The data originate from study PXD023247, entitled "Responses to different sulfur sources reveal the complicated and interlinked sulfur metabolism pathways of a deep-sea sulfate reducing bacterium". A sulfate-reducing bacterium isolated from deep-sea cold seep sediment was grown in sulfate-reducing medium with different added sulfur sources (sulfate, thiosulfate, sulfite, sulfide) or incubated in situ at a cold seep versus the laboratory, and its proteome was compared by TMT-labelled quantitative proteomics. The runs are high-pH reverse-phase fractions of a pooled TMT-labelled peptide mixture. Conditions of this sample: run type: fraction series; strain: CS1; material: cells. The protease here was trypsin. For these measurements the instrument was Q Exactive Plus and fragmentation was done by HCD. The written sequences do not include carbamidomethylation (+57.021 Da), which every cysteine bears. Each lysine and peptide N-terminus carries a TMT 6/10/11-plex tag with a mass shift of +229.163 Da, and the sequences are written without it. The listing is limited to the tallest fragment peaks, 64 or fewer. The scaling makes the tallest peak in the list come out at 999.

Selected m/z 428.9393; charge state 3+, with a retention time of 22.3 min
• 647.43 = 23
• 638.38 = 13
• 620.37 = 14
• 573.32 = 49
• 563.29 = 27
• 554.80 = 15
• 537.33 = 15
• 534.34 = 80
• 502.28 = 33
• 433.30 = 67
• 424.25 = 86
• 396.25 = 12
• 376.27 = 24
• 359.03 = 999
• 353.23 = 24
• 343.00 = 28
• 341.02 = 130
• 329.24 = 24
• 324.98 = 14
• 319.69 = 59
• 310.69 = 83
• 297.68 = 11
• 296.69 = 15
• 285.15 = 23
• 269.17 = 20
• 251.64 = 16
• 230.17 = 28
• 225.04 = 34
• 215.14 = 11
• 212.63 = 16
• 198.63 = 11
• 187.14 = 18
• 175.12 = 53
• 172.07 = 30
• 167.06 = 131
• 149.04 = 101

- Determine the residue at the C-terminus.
  It is lysine (K).

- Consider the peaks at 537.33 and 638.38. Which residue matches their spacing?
  The spacing of 101.05 matches threonine (T), whose residue mass is 101.05.

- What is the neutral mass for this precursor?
  That works out to 1283.796 Da: (m/z − 1.00728) × 3.

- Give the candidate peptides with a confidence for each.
    GHLTLTGK | 99%

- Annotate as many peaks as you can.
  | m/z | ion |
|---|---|
| 424.25 | b2 |
| 310.69 | b4-H2O++ |
| 534.34 | y3 |
| 433.30 | y2 |
| 319.69 | b4++ |
| 230.17 | cleaved tag |
| 376.27 | y1 |
| 647.43 | y4 |
| 269.17 | b3++ |
| 212.63 | b2++ |
| 537.33 | b3 |
| 620.37 | b4-H2O |
| 638.38 | b4 |
| 396.25 | a2 |

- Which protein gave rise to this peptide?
  Lon protease (lon, A0A6P1ZFG2), residues 653 to 660.

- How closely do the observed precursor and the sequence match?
  Referenced to the computed m/z of 428.9395, the error is -0.5 ppm.